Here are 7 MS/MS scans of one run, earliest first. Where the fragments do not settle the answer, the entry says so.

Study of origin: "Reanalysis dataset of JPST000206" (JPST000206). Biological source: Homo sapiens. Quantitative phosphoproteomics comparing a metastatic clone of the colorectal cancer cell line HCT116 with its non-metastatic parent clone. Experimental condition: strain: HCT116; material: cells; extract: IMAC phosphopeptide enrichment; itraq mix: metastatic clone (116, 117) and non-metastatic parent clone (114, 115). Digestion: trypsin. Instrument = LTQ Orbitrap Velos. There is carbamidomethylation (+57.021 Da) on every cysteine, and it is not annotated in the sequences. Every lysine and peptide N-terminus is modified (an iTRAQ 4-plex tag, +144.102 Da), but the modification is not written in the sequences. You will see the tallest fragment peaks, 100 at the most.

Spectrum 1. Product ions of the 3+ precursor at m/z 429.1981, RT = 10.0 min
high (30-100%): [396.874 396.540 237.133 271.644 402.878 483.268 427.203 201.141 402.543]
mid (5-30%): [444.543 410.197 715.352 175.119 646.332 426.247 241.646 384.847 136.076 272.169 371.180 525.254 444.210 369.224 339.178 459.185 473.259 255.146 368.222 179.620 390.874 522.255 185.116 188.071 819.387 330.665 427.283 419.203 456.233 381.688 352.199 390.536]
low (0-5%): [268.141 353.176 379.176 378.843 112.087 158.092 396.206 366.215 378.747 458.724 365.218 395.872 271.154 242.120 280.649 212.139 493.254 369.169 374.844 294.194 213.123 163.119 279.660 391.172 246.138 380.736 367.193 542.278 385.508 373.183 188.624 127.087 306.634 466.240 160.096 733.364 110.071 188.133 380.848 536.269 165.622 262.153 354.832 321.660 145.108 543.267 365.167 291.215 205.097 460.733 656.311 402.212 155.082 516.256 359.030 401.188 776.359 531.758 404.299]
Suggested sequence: GRDS(+79.97)YGGPPR
Probability: 99%
Modifications: phosphorylation on S4
Error: -0.7 ppm
Backbone bonds with an ion: 8 of 9
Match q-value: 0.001
Residues the ladder does not order: G1-R2
Interpreted peaks:
112.087: imm(R-NH3)
127.087: int(GP-CO)
136.076: imm(Y)
145.108: tag ion
155.082: int(GP)
158.092: y(1)-NH3
175.119: y(1)
179.620: b(2)^2+
185.116: y(3)^2+
237.133: b(3)^2+
255.146: y(2)-NH3
271.644: b(4)-H3PO4^2+
272.169: y(2)
352.199: y(3)-NH3
353.176: b(5)-H3PO4^2+
369.224: y(3)
381.688: b(6)-H3PO4^2+
396.540: parent-H3PO4^3+
396.874: parent-H3PO4^3+ isotope
410.197: b(7)-H3PO4^2+
426.247: y(4)
456.233: b(3)-NH3
458.724: b(8)-H3PO4^2+
459.185: b(7)^2+
466.240: y(5)-NH3
473.259: b(3)
483.268: y(5)
542.278: b(4)-H3PO4
646.332: y(6)
715.352: y(7)-H3PO4
819.387: b(7)-H3PO4

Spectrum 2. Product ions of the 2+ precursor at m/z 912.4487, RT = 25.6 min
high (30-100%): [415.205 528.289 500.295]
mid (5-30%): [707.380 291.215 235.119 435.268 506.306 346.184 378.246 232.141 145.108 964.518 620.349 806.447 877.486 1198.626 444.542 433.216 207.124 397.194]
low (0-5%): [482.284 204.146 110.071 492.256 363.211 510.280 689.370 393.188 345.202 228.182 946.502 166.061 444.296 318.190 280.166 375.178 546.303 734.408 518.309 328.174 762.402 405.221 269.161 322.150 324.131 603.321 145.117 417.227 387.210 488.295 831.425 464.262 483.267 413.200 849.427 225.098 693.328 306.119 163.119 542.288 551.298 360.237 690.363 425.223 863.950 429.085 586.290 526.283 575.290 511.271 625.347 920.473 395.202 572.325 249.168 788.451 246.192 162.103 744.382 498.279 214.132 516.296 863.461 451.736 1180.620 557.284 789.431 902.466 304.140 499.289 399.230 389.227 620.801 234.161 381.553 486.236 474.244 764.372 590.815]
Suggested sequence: SNS(+79.97)LPHSAVSNAGSK
Probability: 90%
Not ruled out: SNSLPHS(+79.97)AVSNAGSK (prob. 10%)
Too few site-determining ions to place the modification firmly.
Modifications: phosphorylation on S3
Error: +0.6 ppm
Backbone bonds with an ion: 13 of 14
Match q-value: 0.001
Residues the ladder does not order: S3-L4
Interpreted peaks under the best match:
110.071: imm(H)
145.108: tag ion
204.146: a(1)
207.124: int(PH-CO)
225.098: int(HS)
232.141: b(1)
235.119: int(PH)
291.215: y(1)
304.140: int(PHS-H2O)
318.190: a(2)
322.150: int(PHS)
328.174: b(2)-H2O
346.184: b(2)
360.237: y(2)-H2O
378.246: y(2)
393.188: int(PHSA)
395.202: int(HSAV)
415.205: b(3)-H3PO4
425.223: b(7)-H3PO4^2+
435.268: y(3)
474.244: y(9)-NH3^2+
488.295: y(4)-H2O
492.256: int(PHSAV)
506.306: y(4)
528.289: b(4)-H3PO4
542.288: y(10)-H2O^2+
551.298: y(10)^2+
590.815: y(11)-H2O^2+
603.321: y(5)-NH3
620.349: y(5)
625.347: b(5)-H3PO4
689.370: y(6)-H2O
690.363: y(6)-H2O isotope
707.380: y(6)
762.402: b(6)-H3PO4
806.447: y(7)
849.427: b(7)-H3PO4
863.461: parent-H3PO4^2+
863.950: parent-H3PO4^2+ isotope
877.486: y(8)
920.473: b(8)-H3PO4
946.502: y(9)-H2O
964.518: y(9)
1180.620: y(11)-H2O
1198.626: y(11)

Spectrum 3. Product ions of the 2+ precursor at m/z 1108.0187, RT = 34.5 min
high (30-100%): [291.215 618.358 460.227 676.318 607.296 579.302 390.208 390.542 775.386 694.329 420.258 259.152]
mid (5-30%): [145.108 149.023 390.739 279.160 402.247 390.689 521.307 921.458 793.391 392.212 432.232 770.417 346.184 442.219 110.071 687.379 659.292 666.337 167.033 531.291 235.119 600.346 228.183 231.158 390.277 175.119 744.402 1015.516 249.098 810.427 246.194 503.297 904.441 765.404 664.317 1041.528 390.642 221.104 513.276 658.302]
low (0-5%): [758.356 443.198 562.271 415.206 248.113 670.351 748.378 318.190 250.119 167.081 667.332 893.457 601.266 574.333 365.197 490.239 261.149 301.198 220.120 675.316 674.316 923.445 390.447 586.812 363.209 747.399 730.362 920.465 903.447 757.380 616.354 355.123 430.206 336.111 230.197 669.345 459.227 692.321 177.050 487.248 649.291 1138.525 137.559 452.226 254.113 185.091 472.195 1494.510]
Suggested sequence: NSNFSVQHPSSTS(+79.97)PTEK
Probability: 65%
Not ruled out: NSNFSVQHPS(+79.97)STSPTEK (prob. 25%)
Too few site-determining ions to place the modification firmly.
Interpreted peaks under the best match:
110.071: imm(H)
145.108: tag ion
167.081: int(PS-H2O)
185.091: int(PS)
231.158: a(1)
235.119: int(HP)
259.152: b(1)
291.215: y(1)
318.190: a(2)
346.184: b(2)
365.197: int(VQH)
402.247: y(2)-H2O
420.258: y(2)
432.232: a(3)
442.219: b(3)-H2O
443.198: b(3)-NH3
452.226: int(SVQH)
460.227: b(3)
503.297: y(3)-H2O
521.307: y(3)
579.302: a(4)
600.346: y(4)-H2O
607.296: b(4)
618.358: y(4)
666.337: a(5)
667.332: a(5) isotope
676.318: b(5)-H2O
687.379: y(5)-H3PO4
694.329: b(5)
765.404: a(6)
775.386: b(6)-H2O
793.391: b(6)
893.457: a(7)
903.447: b(7)-H2O
921.458: b(7)

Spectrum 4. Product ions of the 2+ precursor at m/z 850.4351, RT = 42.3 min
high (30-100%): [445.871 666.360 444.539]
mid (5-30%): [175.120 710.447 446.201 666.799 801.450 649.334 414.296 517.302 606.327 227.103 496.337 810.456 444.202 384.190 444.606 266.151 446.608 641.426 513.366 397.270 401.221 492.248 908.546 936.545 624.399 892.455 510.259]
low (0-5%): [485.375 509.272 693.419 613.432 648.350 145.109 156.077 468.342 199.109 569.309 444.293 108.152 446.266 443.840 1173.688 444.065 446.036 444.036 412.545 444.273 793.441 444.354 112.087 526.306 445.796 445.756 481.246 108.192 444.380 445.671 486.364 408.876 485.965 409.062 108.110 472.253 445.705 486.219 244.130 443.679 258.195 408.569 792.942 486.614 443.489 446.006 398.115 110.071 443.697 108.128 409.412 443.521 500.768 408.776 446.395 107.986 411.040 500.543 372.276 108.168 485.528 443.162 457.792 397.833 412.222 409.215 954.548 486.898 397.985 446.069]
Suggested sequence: LRVQS(+79.97)PEPPAPER
Probability: 99%
Modifications: phosphorylation on S5
Error: -1.2 ppm
Backbone bonds with an ion: 10 of 12
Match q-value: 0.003
Residues the ladder does not order: P6-E7, P11-E12
Interpreted peaks:
112.087: imm(R-NH3)
145.109: tag ion
175.120: y(1)
258.195: b(1)
266.151: int(PPA)
384.190: y(3)-NH3
397.270: b(2)-NH3
401.221: y(3)
414.296: b(2)
472.253: y(4)
481.246: y(9)-H3PO4^2+
485.375: a(3)
492.248: int(PEPPA)
496.337: b(3)-NH3
513.366: b(3)
517.302: b(8)-H3PO4^2+
569.309: y(5)
613.432: a(4)
624.399: b(4)-NH3
641.426: b(4)
648.350: y(6)-H2O
649.334: y(6)-NH3
666.360: y(6)
710.447: b(5)-H3PO4
801.450: parent-H3PO4^2+
892.455: y(8)
936.545: b(7)-H3PO4

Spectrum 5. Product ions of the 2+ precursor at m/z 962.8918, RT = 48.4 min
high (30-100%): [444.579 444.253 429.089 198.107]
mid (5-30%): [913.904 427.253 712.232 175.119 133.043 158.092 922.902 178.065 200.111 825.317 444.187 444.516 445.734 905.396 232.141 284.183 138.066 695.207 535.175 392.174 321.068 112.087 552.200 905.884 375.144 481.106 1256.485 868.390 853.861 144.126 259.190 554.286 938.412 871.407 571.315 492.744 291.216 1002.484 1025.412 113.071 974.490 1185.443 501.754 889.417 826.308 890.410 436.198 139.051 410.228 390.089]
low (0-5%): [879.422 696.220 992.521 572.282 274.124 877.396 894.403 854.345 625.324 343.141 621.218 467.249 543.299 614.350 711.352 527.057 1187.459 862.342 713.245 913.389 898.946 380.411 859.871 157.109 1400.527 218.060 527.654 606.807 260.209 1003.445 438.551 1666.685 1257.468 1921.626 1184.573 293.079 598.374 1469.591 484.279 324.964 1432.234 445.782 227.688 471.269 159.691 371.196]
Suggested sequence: RGS(+79.97)GSACSLLCCCGR
Probability: 85%
Not ruled out: RGSGS(+79.97)ACSLLCCCGR (prob. 15%)
Too few site-determining ions to place the modification firmly.
Modifications: phosphorylation on S3
Error: -0.2 ppm
Backbone bonds with an ion: 11 of 14
Residues the ladder does not order: R1-S3, G4-S5
Interpreted peaks under the best match:
112.087: imm(R-NH3)
133.043: imm(C(cam))
157.109: y(1)-H2O
158.092: y(1)-NH3
175.119: y(1)
232.141: y(2)
375.144: y(3)-NH3
392.174: y(3)
427.253: b(3)-H3PO4
481.106: int(CCC)
484.279: b(4)-H3PO4
501.754: b(9)-H3PO4^2+
535.175: y(4)-NH3
552.200: y(4)
571.315: b(5)-H3PO4
695.207: y(5)-NH3
696.220: y(5)-NH3 isotope
712.232: y(5)
713.245: y(5) isotope
825.317: y(6)
826.308: y(6) isotope
889.417: b(8)-H3PO4
890.410: b(8)-H3PO4 isotope
913.904: parent-H3PO4^2+
938.412: y(7)
1002.484: b(9)-H3PO4
1025.412: y(8)
1185.443: y(9)
1256.485: y(10)
1257.468: y(10) isotope
1400.527: y(12)
1469.591: y(13)-H3PO4

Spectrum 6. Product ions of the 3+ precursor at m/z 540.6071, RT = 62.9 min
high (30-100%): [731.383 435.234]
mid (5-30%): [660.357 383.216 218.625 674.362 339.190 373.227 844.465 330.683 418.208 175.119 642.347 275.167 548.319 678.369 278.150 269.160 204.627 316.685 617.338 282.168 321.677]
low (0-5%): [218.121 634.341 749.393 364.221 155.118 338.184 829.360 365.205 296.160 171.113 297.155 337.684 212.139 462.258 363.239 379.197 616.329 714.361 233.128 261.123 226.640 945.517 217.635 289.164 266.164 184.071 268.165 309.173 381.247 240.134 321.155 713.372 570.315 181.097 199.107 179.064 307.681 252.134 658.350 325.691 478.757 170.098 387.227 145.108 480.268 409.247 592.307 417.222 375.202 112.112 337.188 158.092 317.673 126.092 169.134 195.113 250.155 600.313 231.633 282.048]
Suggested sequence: HTPPTIGGS(+79.97)LPYR
Probability: 99%
Modifications: phosphorylation on S9
Error: +0.3 ppm
Backbone bonds with an ion: 10 of 12
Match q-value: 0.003
Residues the ladder does not order: G7-S9
Interpreted peaks:
145.108: tag ion
158.092: y(1)-NH3
171.113: int(IG)
175.119: y(1)
181.097: int(TP-H2O)
195.113: int(PP)
199.107: int(TP)
218.121: y(3)^2+
231.633: b(3)-H2O^2+
233.128: int(PY-CO)
261.123: int(PY)
278.150: int(TPP-H2O)
282.048: int(GGS(+79.97))
282.168: b(1)
289.164: b(4)^2+
296.160: int(TPP)
309.173: y(5)-H3PO4^2+
321.155: y(2)-NH3
330.683: b(5)-H2O^2+
337.684: y(6)-H3PO4^2+
338.184: y(2)
365.205: b(2)-H2O
383.216: b(2)
387.227: b(6)-H2O^2+
409.247: int(PPTI)
417.222: y(3)-H2O
418.208: y(3)-NH3
435.234: y(3)
462.258: b(3)-H2O
480.268: b(3)
548.319: y(4)
570.315: y(11)-H3PO4^2+
617.338: y(5)-H3PO4
660.357: b(5)-H2O
674.362: y(6)-H3PO4
678.369: b(5)
731.383: y(7)-H3PO4
829.360: y(7)
844.465: y(8)-H3PO4
945.517: y(9)-H3PO4

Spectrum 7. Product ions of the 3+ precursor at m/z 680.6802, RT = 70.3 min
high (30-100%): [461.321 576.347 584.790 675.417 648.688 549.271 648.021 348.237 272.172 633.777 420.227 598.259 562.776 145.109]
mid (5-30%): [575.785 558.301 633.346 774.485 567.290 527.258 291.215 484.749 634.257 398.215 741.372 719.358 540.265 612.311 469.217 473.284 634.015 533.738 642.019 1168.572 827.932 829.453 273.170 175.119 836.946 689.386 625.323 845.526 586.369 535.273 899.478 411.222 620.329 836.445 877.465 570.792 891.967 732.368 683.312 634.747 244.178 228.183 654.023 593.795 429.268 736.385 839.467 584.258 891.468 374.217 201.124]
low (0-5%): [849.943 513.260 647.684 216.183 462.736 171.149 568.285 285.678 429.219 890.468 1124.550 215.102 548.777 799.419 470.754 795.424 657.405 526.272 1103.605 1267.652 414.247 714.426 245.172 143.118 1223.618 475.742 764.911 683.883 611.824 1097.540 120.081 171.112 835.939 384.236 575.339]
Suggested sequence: VTS(+79.97)RGPDEEAVVDLGK
Probability: 70%
Not ruled out: VT(+79.97)SRGPDEEAVVDLGK (prob. 25%)
Too few site-determining ions to place the modification firmly.
Interpreted peaks under the best match:
143.118: int(AV-CO)
145.109: tag ion
171.112: int(AV)
215.102: int(VD)
216.183: a(1)
244.178: b(1)
285.678: b(4)-H3PO4^2+
291.215: y(1)
348.237: y(2)
414.247: b(3)-H3PO4
420.227: b(7)-H3PO4^2+
461.321: y(3)
469.217: b(7)^2+
484.749: b(8)-H3PO4^2+
533.738: b(8)^2+
549.271: b(9)-H3PO4^2+
576.347: y(4)
584.790: b(10)-H3PO4^2+
598.259: b(9)^2+
633.777: b(10)^2+
648.021: parent-H3PO4^3+
657.405: y(5)-H2O
675.417: y(5)
683.312: b(11)^2+
741.372: b(13)-H3PO4^2+
764.911: y(13)^2+
774.485: y(6)
799.419: y(14)-H3PO4^2+
845.526: y(7)
849.943: y(15)-H3PO4^2+
1097.540: b(9)-H3PO4
1103.605: y(9)
1168.572: b(10)-H3PO4